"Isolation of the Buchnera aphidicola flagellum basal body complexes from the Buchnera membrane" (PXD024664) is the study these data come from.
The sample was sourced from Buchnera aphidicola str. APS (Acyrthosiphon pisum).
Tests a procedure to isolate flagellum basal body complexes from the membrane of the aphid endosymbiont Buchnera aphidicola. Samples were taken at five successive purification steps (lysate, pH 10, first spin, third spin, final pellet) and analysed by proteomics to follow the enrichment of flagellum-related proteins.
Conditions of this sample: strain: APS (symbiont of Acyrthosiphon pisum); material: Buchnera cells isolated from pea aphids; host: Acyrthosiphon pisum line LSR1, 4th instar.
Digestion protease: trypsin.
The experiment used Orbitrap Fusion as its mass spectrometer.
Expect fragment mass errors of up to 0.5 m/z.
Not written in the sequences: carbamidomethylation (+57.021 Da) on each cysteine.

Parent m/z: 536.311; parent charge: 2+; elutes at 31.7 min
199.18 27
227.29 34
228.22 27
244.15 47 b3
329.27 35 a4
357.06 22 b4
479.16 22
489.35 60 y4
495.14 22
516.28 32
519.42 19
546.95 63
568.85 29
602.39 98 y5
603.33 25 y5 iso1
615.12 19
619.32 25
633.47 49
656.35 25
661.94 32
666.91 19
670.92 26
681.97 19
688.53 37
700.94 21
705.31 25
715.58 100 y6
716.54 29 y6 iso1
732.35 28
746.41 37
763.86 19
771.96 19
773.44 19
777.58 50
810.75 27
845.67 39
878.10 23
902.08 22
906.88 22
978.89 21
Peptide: AGDIIISLNR
ID confidence: good
Modifications: none
Share of listed intensity explained: 32%
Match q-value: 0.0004
Precursor neutral mass: 1070.607 Da